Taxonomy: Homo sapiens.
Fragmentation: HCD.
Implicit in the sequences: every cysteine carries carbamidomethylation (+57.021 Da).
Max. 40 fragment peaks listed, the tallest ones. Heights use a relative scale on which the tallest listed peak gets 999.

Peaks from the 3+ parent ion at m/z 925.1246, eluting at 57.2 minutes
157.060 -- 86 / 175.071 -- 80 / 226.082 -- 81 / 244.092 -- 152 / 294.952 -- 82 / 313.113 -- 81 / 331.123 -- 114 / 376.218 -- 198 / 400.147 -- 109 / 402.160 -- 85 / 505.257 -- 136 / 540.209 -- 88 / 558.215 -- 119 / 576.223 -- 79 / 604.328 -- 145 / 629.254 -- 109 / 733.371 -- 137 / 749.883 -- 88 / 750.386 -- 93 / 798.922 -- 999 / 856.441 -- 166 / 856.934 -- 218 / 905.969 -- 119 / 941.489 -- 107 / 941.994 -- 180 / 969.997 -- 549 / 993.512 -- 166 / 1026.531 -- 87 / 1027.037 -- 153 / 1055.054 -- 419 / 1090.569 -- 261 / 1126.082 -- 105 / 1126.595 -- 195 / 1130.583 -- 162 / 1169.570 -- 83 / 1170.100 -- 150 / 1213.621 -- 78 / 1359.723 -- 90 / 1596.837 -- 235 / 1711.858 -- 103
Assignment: SSSSSSAAGLGAVDPQLQHFIEVETQK (0.99)
PTMs: none
Monoisotopic mass: 2772.3566 Da
Error: -1.7 ppm
Backbone bonds with an ion: 17 of 26
Protein match: Mitochondrial import inner membrane translocase subunit Tim8 A (TIMM8A, O60220)
Location: 3-29
Protein's organism: Homo sapiens
What each peak is: y13^2 at 798.922; y17^2 at 969.997; y19^2 at 1055.054; y20^2 at 1090.569; y13 at 1596.837; y3 at 376.218; y16^2 isotope at 941.994; y8 at 993.512; y14^2 at 856.441; y9 at 1130.583; y18^2 isotope at 1027.037; b3-H2O at 244.092; y5 at 604.328; y6 at 733.371; y4 at 505.257; y15^2 at 905.969; b4-H2O at 331.123; y16^2 at 941.489; y21^2 at 1126.082; y14 at 1711.858; y12^2 at 750.386; y18^2 at 1026.531; b2-H2O at 157.060; b2 at 175.071; b7-H2O at 576.223